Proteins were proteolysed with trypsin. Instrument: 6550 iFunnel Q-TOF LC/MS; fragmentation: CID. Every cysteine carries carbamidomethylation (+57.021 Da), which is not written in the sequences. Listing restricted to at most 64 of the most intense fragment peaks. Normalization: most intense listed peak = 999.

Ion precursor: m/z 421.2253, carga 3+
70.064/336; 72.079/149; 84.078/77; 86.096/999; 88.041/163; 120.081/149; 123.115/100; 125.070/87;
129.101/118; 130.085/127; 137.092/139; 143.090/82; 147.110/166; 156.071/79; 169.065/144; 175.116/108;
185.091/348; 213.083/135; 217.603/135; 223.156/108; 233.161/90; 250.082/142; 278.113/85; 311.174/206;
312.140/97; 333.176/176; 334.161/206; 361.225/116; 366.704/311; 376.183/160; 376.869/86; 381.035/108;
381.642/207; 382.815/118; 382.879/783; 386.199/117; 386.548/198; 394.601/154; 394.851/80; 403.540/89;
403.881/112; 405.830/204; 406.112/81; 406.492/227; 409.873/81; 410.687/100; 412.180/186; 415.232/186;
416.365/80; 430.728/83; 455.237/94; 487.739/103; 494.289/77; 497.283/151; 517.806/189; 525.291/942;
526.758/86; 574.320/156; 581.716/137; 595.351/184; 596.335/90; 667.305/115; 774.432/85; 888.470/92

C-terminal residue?
Lysine [K].

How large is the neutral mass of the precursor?
Using (m/z − 1.00728) × 3, the mass is 1260.654 Da.

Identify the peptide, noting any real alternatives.
1. DPGFIHTSFLK (98%)

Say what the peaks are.
86.096 is imm L/I, 525.291 is y9(2+), 382.879 is y10(3+), 185.091 is a2, 70.064 is imm P, 366.704 is y6(2+), 334.161 is b6(2+), 415.232 is internal PGFI, 595.351 is y5, 147.110 is y1, 88.041 is a1, 120.081 is imm F, 213.083 is b2, 130.085 is y1-NH3, 129.101 is y1-H2O, 667.305 is b6, 455.237 is internal GFIH, 494.289 is y4